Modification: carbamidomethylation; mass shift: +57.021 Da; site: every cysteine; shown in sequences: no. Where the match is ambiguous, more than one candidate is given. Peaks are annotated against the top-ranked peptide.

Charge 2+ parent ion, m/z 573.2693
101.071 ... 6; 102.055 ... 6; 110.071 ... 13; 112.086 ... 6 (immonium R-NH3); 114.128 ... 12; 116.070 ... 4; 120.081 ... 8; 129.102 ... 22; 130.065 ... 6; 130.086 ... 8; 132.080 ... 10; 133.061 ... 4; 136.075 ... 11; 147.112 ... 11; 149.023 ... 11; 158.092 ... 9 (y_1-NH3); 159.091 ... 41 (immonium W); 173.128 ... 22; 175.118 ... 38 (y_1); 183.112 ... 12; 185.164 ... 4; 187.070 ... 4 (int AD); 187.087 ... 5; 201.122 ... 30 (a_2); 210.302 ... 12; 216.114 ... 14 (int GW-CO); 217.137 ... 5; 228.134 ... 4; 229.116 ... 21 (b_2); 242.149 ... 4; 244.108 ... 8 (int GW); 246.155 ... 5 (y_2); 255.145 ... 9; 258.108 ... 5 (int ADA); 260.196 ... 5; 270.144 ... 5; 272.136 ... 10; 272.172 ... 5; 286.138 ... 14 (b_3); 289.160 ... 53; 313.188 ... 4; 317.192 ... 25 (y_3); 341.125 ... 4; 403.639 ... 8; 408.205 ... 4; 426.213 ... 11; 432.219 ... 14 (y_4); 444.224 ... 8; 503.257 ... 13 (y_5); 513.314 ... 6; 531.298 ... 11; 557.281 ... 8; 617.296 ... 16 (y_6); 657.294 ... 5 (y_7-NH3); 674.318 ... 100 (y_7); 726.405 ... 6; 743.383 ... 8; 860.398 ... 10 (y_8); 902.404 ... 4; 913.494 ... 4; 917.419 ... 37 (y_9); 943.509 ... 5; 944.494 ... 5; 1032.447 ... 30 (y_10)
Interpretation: IDGWGNADAAR
P(correct): 0.99
Formula: C48H72N16O17
Intensity explained: 54%
Backbone bonds with an ion: 10 of 10
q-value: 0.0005

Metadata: Protein digestion was performed with trypsin. These spectra were measured on Q Exactive HF-X.